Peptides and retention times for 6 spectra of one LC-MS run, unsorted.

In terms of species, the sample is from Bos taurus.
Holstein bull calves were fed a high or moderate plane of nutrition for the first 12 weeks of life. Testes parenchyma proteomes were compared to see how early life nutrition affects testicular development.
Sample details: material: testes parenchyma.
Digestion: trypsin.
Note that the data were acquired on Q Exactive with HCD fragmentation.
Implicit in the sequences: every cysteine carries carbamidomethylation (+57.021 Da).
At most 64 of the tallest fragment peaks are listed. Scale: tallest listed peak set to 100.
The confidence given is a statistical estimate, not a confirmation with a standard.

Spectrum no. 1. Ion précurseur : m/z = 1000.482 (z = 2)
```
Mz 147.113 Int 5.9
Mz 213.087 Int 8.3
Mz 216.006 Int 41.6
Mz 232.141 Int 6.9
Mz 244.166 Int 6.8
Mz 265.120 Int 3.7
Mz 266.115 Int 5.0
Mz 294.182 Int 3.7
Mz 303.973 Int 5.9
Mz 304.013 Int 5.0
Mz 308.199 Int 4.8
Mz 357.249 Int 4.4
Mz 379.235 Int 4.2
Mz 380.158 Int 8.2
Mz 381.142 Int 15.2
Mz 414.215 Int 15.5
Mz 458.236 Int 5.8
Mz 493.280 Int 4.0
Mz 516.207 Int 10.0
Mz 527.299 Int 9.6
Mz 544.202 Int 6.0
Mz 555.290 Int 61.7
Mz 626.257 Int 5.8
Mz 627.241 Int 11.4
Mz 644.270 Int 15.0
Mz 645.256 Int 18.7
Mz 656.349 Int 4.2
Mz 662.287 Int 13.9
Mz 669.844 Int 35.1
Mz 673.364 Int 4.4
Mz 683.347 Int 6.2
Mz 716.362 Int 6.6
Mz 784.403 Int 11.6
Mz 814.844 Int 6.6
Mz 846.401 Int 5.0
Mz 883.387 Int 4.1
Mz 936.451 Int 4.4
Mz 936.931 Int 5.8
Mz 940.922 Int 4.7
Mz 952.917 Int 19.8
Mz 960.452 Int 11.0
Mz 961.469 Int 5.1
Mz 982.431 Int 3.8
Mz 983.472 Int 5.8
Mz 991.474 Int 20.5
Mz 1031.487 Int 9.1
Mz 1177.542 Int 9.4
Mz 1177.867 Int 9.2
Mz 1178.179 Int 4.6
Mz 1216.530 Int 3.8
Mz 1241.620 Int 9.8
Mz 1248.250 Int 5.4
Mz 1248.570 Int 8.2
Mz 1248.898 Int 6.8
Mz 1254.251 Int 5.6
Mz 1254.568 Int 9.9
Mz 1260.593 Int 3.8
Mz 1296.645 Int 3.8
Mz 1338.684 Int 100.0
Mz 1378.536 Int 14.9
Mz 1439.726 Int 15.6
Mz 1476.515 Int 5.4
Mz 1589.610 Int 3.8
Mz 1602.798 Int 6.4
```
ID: QGPDYTPPIANYQPPEGR, 99%
Fragment annotation:
| m/z | ion |
|---|---|
| 213.087 | internal PD |
| 232.141 | y2 |
| 265.120 | internal YT |
| 266.115 | b3-NH3 |
| 308.199 | internal PPI |
| 379.235 | internal PPIA |
| 380.158 | b4-H2O |
| 381.142 | b4-NH3 |
| 458.236 | y4 |
| 493.280 | internal PPIAN |
| 544.202 | b5-NH3 |
| 555.290 | y5 |
| 644.270 | b6-H2O |
| 645.256 | b6-NH3 |
| 662.287 | b6 |
| 669.844 | y12++ |
| 683.347 | y6 |
| 846.401 | y7 |
| 936.451 | y17++ |
| 960.452 | y8 |
| 991.474 | precursor-H2O++ |
| 1031.487 | y9 |
| 1241.620 | y11 |
| 1338.684 | y12 |
| 1439.726 | y13 |
| 1602.798 | y14 |
Elution time: 60.5 minutes

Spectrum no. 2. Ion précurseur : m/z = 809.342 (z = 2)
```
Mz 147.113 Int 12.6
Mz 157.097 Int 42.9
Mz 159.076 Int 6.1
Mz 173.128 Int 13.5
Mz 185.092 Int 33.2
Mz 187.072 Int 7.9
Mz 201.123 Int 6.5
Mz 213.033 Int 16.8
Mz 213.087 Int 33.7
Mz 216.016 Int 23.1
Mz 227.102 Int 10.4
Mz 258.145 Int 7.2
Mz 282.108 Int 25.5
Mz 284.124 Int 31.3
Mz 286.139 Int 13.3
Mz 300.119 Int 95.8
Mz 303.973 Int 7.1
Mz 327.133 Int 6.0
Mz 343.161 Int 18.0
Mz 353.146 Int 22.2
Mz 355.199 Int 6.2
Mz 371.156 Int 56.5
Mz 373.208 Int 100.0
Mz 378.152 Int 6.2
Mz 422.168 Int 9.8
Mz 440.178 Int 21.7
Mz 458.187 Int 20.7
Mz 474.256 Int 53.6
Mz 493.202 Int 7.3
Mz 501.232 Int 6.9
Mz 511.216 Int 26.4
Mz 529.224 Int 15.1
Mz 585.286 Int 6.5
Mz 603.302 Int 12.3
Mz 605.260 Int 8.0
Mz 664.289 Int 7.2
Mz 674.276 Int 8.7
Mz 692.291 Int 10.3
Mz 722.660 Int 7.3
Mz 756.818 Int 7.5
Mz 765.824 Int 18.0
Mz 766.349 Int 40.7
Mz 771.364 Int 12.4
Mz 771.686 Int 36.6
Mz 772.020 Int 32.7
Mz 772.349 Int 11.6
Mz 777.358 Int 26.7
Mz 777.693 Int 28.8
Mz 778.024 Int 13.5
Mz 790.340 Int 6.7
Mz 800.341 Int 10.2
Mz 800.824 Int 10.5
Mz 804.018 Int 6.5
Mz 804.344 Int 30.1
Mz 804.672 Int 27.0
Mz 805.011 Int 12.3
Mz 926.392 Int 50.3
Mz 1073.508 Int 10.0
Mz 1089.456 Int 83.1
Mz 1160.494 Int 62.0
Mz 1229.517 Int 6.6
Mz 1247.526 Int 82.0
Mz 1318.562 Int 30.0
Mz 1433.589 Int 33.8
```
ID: SPDASAYCYETPEK, 99%
Fragment annotation:
| m/z | ion |
|---|---|
| 147.113 | y1 |
| 157.097 | a2 |
| 159.076 | internal AS |
| 185.092 | b2 |
| 187.072 | internal DA |
| 213.087 | internal PD |
| 227.102 | internal PE |
| 258.145 | y2-H2O |
| 282.108 | b3-H2O |
| 284.124 | internal PDA |
| 300.119 | b3 |
| 343.161 | a4 |
| 353.146 | b4-H2O |
| 355.199 | y3-H2O |
| 371.156 | b4 |
| 373.208 | y3 |
| 440.178 | b5-H2O |
| 458.187 | b5 |
| 474.256 | y4 |
| 501.232 | a6 |
| 511.216 | b6-H2O |
| 529.224 | b6 |
| 585.286 | y5-H2O |
| 603.302 | y5 |
| 605.260 | internal PDASAY |
| 664.289 | a7 |
| 674.276 | b7-H2O |
| 692.291 | b7 |
| 756.818 | y13-H2O++ |
| 765.824 | y13++ |
| 800.341 | precursor-H2O++ |
| 800.824 | precursor-NH3++ |
| 926.392 | y7 |
| 1089.456 | y8 |
| 1160.494 | y9 |
| 1229.517 | y10-H2O |
| 1247.526 | y10 |
| 1318.562 | y11 |
| 1433.589 | y12 |
Elution time: 35.4 minutes

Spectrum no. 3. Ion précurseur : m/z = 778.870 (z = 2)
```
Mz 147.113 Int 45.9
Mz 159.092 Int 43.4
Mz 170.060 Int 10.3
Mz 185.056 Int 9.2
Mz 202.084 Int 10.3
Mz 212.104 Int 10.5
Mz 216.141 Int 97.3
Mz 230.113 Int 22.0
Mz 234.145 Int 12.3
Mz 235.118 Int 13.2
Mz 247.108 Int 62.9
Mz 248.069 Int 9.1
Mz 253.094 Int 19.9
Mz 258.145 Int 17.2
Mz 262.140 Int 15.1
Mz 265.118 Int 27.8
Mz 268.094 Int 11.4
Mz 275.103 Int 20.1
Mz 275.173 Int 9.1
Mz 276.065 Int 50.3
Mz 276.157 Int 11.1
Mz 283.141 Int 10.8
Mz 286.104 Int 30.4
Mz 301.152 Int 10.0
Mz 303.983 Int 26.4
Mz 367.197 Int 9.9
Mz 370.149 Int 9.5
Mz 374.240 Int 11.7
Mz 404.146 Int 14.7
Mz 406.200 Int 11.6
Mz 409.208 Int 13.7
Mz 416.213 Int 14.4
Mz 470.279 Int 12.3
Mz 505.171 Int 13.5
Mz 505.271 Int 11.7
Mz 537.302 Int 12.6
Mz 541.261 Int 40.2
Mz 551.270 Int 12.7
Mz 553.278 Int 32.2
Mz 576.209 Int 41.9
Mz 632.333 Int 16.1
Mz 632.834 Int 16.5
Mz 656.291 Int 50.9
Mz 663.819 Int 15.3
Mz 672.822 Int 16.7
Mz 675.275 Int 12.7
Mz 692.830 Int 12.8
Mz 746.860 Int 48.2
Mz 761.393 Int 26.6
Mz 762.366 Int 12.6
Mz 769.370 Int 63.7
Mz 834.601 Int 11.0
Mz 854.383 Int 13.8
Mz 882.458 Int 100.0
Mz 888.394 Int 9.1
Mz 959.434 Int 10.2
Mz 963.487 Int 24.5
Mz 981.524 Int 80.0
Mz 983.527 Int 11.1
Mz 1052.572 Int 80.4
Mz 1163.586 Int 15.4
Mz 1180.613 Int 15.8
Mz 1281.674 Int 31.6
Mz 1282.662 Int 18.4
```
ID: DCTQAVLLDGSYSK, 99%
Fragment annotation:
| m/z | ion |
|---|---|
| 147.113 | y1 |
| 212.104 | internal TQ-H2O |
| 230.113 | internal TQ |
| 234.145 | y2 |
| 248.069 | a2 |
| 276.065 | b2 |
| 283.141 | internal TQA-H2O |
| 301.152 | internal TQA |
| 505.171 | b4 |
| 541.261 | y5 |
| 576.209 | b5 |
| 632.333 | y12-H2O++ |
| 632.834 | y12-H2O++ isotope |
| 656.291 | y6 |
| 675.275 | b6 |
| 769.370 | y7 |
| 882.458 | y8 |
| 981.524 | y9 |
| 1052.572 | y10 |
| 1163.586 | y11-NH3 |
| 1180.613 | y11 |
| 1281.674 | y12 |
Elution time: 55.3 minutes

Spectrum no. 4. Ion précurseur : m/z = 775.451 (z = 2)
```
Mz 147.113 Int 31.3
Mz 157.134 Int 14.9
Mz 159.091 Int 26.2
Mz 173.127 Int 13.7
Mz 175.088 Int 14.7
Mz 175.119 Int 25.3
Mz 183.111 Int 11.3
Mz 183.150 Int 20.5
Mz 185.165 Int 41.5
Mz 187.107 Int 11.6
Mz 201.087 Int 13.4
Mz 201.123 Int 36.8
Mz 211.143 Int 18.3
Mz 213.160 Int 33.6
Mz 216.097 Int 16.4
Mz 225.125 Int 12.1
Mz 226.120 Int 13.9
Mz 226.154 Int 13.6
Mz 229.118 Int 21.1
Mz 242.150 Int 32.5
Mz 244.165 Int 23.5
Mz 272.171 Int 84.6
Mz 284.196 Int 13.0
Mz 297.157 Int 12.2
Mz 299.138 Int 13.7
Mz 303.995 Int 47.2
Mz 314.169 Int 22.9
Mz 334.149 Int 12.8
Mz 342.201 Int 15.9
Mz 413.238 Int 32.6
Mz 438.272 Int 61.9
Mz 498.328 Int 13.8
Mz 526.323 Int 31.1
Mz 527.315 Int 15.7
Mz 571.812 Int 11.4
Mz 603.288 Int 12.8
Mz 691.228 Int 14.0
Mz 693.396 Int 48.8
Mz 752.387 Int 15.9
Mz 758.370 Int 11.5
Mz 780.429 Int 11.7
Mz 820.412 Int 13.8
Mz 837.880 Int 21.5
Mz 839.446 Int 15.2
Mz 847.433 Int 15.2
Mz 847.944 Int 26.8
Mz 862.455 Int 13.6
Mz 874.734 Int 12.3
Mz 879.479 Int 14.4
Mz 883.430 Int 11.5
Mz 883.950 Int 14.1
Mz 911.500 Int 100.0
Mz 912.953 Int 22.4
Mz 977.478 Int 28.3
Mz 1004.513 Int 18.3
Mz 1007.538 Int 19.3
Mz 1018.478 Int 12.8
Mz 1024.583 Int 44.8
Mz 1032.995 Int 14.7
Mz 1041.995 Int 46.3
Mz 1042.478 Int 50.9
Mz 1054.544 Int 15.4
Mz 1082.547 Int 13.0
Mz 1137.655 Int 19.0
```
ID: VLEAILPLVQSDPR, 99%
Fragment annotation:
| m/z | ion |
|---|---|
| 175.119 | y1 |
| 185.165 | a2 |
| 213.160 | b2 |
| 272.171 | y2 |
| 314.169 | internal LEA |
| 342.201 | b3 |
| 413.238 | b4 |
| 438.272 | internal PLVQ |
| 498.328 | a5 |
| 526.323 | b5 |
| 911.500 | y8 |
| 1007.538 | y9-NH3 |
| 1024.583 | y9 |
| 1137.655 | y10 |
Elution time: 94.8 minutes

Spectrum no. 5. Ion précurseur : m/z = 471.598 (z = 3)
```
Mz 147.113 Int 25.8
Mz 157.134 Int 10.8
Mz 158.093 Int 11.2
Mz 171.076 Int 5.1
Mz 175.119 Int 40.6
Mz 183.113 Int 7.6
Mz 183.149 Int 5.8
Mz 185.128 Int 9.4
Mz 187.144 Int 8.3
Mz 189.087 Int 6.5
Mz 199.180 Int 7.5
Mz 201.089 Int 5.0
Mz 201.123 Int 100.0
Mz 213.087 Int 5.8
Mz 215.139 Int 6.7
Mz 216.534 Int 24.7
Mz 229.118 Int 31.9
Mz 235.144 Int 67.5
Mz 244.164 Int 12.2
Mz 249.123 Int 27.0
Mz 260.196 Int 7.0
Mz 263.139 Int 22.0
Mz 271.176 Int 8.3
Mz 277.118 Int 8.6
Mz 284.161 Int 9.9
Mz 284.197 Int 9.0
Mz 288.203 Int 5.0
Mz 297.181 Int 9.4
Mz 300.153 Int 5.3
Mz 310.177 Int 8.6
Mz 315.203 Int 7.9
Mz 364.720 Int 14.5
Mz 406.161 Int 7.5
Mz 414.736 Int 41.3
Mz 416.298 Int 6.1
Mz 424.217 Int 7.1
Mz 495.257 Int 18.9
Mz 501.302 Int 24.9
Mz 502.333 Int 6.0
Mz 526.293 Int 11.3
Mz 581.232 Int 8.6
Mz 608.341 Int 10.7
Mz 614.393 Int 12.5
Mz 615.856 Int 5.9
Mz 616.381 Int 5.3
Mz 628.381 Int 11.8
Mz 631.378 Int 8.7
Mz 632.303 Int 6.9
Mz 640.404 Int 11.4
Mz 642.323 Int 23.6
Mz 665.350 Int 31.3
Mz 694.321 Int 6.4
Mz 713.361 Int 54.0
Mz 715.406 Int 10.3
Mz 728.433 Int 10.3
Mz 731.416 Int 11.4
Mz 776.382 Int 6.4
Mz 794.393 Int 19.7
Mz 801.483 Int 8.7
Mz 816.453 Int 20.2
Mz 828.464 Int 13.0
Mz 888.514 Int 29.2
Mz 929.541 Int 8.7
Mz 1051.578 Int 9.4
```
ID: YVVYSGLENIKK, 99%
Fragment annotation:
| m/z | ion |
|---|---|
| 147.113 | y1 |
| 235.144 | a2 |
| 263.139 | b2 |
| 502.333 | y4 |
| 526.293 | y9++ |
| 631.378 | y5 |
| 801.483 | y7 |
| 888.514 | y8 |
| 1051.578 | y9 |
Apparently also in the isolation window: IASTILTSPDLRK, 3+, precursor 472.28. Ions: b2 185.128, y3 416.298, y5 628.381, y6 715.406, y7 816.453, y8 929.541
Elution time: 54.0 minutes

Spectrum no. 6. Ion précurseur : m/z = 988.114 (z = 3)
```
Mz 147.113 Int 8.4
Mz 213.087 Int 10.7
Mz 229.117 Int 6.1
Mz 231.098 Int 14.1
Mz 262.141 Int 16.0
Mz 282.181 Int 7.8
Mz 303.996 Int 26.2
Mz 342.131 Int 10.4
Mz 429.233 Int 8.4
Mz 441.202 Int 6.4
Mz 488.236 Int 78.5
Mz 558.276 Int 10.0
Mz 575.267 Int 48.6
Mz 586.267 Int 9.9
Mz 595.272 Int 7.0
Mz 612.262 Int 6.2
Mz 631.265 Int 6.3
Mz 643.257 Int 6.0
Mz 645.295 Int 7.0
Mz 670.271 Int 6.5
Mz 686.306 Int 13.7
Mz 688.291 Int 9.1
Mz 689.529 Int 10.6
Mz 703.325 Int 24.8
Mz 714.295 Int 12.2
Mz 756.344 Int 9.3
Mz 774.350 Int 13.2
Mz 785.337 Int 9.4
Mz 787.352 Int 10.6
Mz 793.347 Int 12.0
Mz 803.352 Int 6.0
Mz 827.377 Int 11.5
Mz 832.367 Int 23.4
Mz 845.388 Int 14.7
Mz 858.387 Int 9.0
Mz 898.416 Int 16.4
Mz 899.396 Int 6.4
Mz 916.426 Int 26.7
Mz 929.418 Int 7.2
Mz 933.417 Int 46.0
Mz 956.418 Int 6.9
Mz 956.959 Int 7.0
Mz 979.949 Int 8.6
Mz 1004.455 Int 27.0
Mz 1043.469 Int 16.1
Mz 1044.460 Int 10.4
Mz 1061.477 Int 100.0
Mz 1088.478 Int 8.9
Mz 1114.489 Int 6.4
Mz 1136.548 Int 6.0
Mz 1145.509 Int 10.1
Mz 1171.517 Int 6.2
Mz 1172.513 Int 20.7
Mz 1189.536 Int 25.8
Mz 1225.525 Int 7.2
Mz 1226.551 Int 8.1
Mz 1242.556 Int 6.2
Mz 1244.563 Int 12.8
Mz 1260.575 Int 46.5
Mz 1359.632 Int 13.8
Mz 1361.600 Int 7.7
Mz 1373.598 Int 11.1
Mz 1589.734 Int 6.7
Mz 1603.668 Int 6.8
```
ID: LSVEESEAAGDGVETEVAQGATEQSPEDK, 99%
Fragment annotation:
| m/z | ion |
|---|---|
| 147.113 | y1 |
| 213.087 | internal ET-H2O |
| 229.117 | internal VE |
| 231.098 | internal ET |
| 262.141 | y2 |
| 282.181 | b3-H2O |
| 342.131 | internal PED |
| 429.233 | b4 |
| 488.236 | y4 |
| 558.276 | b5 |
| 575.267 | y5 |
| 586.267 | y11-H2O++ |
| 595.272 | y11++ |
| 686.306 | y6-NH3 |
| 703.325 | y6 |
| 756.344 | b7-H2O |
| 774.350 | b7 |
| 827.377 | b8-H2O |
| 832.367 | y7 |
| 845.388 | b8 |
| 898.416 | b9-H2O |
| 916.426 | b9 |
| 929.418 | y18-NH3++ |
| 933.417 | y8 |
| 1004.455 | y9 |
| 1043.469 | y10-H2O |
| 1044.460 | y10-NH3 |
| 1061.477 | y10 |
| 1088.478 | b11 |
| 1145.509 | b12 |
| 1171.517 | y11-H2O |
| 1172.513 | y11-NH3 |
| 1189.536 | y11 |
| 1226.551 | b13-H2O |
| 1242.556 | y12-H2O |
| 1244.563 | b13 |
| 1260.575 | y12 |
| 1359.632 | y13 |
| 1373.598 | b14 |
| 1589.734 | y15 |
Elution time: 61.1 minutes